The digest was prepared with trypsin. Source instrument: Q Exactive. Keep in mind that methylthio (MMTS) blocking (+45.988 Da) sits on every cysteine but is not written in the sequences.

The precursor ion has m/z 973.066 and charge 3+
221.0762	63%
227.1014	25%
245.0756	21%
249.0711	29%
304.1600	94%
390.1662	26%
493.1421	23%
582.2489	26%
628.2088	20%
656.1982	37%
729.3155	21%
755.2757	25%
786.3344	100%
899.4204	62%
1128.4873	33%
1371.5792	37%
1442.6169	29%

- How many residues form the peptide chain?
  It has 24 residues.

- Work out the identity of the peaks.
  786.3344 is y6 | 304.1600 is y2 | 221.0762 is a2 | 899.4204 is y7 | 656.1982 is b5 | 1371.5792 is y11 | 1128.4873 is y9 | 249.0711 is b2 | 1442.6169 is y12 | 390.1662 is int PEY | 582.2489 is y4 | 755.2757 is b6 | 227.1014 is int PE | 493.1421 is b4 | 245.0756 is int ED | 729.3155 is y5 | 628.2088 is a5

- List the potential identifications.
  CVEDYVPEYTETANENDLGFYDER, probability 99%

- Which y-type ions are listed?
  y2, y4, y5, y6, y7, y9, y11 and y12.

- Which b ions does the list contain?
  b2, b4, b5 and b6.

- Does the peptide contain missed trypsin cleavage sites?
  No, none.

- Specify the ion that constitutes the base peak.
  The annotation at m/z 786.3344 is y6, which stands for the last 6 residues (GFYDER), charge 1+.